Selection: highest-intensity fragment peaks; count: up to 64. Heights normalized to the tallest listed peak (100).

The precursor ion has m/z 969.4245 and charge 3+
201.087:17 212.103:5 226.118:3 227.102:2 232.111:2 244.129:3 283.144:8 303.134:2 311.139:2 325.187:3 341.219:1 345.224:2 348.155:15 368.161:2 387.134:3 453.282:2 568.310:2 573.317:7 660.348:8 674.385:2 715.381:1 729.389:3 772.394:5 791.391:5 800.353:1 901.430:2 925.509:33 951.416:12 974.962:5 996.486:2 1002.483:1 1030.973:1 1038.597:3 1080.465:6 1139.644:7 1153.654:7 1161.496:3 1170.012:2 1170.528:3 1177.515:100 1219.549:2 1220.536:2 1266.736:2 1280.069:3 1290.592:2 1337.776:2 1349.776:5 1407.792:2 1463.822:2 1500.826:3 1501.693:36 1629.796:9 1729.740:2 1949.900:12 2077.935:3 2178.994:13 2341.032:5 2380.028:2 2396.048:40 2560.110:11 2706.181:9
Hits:
  AEFYGC(cam)TEGFDKPNIPEC(cam)MSPMGLR, almost certain
PTMs: carbamidomethylation on C6 and carbamidomethylation on C18 | Chemical formula: C125H188N32O40S4 | Precursor mass error: -0.9 ppm | Intensity explained: 72% | Bonds covered: 17 of 24 | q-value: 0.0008 | Measured neutral mass: 2905.252 Da | Order not fixed by the main ion series: A1-E2, G9-D11, P13-N14, P21-M22, G23-R25
Peaks accounted for: 201.087 (b2), 212.103 (int PN), 227.102 (int PE), 244.129 (int DK), 283.144 (int FY-CO), 311.139 (int FY), 325.187 (int PNI), 345.224 (y3), 348.155 (b3), 368.161 (int FYG), 387.134 (int PEC(cam)), 453.282 (int KPNI), 573.317 (y5), 660.348 (y6), 791.391 (y7), 951.416 (y8), 974.962 (y17²⁺), 1030.973 (y18-NH3²⁺), 1080.465 (y9), 1161.496 (y20-NH3²⁺), 1170.012 (y20²⁺), 1177.515 (y10), 1280.069 (y22²⁺), 1290.592 (y11), 1501.693 (y13), 1629.796 (y14), 1729.740 (b15), 2077.935 (y18), 2178.994 (y19), 2396.048 (y21), 2706.181 (y23)

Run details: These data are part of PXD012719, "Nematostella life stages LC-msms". The sample was taken from Nematostella vectensis. The protein sample was treated with trypsin for digestion. Analysis was carried out on Q Exactive. Multiply charged fragments may be listed at their singly charged m/z, since the data were charge-deconvoluted.